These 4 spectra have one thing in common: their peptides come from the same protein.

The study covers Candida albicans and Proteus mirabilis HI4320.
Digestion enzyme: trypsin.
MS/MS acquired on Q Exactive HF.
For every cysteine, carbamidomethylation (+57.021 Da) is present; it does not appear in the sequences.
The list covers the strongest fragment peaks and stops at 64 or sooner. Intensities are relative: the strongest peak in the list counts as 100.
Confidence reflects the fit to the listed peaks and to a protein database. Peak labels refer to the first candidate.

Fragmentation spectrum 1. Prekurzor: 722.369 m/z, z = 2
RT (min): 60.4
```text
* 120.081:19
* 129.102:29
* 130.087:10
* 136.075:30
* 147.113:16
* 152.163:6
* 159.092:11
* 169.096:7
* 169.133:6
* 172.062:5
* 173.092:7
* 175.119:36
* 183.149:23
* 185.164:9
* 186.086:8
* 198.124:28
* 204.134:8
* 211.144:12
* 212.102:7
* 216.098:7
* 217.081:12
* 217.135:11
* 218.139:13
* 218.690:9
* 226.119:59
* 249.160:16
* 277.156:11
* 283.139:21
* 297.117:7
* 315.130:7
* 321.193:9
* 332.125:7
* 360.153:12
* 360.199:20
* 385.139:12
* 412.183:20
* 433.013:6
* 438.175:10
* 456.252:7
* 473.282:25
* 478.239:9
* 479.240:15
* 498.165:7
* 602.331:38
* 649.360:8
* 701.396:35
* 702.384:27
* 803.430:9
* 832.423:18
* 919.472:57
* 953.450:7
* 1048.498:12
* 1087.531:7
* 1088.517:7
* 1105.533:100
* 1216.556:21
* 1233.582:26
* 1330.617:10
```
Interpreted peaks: y1 = 175.119, a2 = 183.149, internal-QG = 186.086, internal-PQ-CO = 198.124, b2 = 211.144, internal-ES = 217.081, internal-PQ = 226.119, internal-PQG = 283.139, internal-QGE-H2O = 297.117, internal-QGE = 315.130, b3-H2O = 321.193, y3 = 360.199, internal-PQGE = 412.183, y4-NH3 = 456.252, y4 = 473.282, y5 = 602.331, y6 = 701.396, y7 = 832.423, y8 = 919.472, b9-H2O = 953.450, y9 = 1048.498, y10-H2O = 1087.531, y10-NH3 = 1088.517, y10 = 1105.533, y11-NH3 = 1216.556, y11 = 1233.582, y12 = 1330.617
Sequence: IPQGESMVELANR (very high)

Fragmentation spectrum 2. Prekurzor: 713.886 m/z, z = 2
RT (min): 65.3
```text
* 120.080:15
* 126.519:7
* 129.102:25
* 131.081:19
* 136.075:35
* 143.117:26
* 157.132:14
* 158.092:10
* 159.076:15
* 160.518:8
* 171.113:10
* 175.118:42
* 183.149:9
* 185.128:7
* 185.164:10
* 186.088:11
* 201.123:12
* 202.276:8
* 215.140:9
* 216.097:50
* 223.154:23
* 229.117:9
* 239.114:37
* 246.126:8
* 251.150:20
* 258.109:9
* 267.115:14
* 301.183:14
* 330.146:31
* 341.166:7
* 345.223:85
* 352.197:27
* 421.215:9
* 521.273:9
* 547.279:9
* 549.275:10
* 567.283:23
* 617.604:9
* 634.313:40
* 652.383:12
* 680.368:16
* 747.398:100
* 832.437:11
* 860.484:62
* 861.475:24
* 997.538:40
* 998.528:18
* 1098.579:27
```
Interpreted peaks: a2 = 131.081, internal-GI-CO = 143.117, y1-NH3 = 158.092, b2 = 159.076, internal-GI = 171.113, y1 = 175.118, internal-IS = 201.123, internal-IT = 215.140, b3 = 216.097, internal-HI-CO = 223.154, internal-DL = 229.117, internal-TH = 239.114, internal-HI = 251.150, y3 = 345.223, internal-ITH = 352.197, y5 = 547.279, b6-H2O = 549.275, b6 = 567.283, y6 = 634.313, b7 = 680.368, y7 = 747.398, y8 = 860.484, y9 = 997.538, y10 = 1098.579
Sequence: SAGITHIISSDLGR (very high)

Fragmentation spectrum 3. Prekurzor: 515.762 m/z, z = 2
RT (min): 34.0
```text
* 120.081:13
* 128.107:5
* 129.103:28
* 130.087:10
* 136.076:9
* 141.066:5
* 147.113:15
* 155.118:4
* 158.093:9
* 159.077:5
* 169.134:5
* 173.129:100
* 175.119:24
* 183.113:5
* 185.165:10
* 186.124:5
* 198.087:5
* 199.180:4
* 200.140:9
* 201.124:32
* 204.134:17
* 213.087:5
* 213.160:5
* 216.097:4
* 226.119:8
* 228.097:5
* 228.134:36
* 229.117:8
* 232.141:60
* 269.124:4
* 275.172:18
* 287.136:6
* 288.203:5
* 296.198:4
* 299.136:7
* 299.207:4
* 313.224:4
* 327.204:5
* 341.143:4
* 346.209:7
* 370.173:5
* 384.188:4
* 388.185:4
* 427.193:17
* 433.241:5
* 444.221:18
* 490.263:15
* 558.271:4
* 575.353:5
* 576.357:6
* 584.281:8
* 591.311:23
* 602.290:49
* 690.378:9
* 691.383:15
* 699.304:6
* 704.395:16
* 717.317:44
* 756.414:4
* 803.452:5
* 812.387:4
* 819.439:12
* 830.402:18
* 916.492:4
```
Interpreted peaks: internal-GT-H2O = 141.066, y1-NH3 = 158.093, internal-GT = 159.077, a2 = 173.129, y1 = 175.119, b2-H2O = 183.113, b2 = 201.124, internal-PD = 213.087, internal-ID = 229.117, y2 = 232.141, b3-H2O = 296.198, y4-NH3 = 427.193, y4 = 444.221, y6-H2O = 584.281, y6 = 602.290, y7-H2O = 699.304, y7 = 717.317, y8-H2O = 812.387, y8 = 830.402
Sequence: SLIDGTPDGR (very high)

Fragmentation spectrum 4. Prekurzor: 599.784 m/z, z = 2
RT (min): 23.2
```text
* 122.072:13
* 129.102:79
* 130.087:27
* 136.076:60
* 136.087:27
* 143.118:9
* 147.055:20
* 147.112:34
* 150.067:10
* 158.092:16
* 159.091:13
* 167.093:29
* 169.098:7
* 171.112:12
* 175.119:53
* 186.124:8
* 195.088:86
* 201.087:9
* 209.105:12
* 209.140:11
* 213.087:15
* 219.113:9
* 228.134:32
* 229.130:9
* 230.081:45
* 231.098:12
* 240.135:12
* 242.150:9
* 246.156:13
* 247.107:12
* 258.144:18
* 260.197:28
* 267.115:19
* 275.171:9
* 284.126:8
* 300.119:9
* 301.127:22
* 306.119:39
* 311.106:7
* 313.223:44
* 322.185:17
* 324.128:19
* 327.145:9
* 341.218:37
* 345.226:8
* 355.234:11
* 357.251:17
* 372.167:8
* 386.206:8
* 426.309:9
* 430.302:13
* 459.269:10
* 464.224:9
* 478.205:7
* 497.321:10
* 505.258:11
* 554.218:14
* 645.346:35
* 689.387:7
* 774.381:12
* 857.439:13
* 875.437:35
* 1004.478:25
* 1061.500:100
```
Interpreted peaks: y1-NH3 = 158.092, imm W = 159.091, a2 = 167.093, y1 = 175.119, b2 = 195.088, y2-NH3 = 229.130, y2 = 246.156, b3-H2O = 306.119, b3 = 324.128, y3 = 345.226, y4 = 459.269, b5 = 554.218, y5 = 645.346, y6 = 774.381, y7 = 875.437, y8 = 1004.478, y9 = 1061.500
Sequence: HGETEWNVAR (very high)

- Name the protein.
  Probable phosphoglycerate mutase GpmB (gpmB, B4EY52, Proteus mirabilis).

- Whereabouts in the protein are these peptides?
  HGETEWNVAR (9-18), SAGITHIISSDLGR (45-58), SLIDGTPDGR (106-115), IPQGESMVELANR (116-128).

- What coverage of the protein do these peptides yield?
  Covered residues: 47/215 (22%).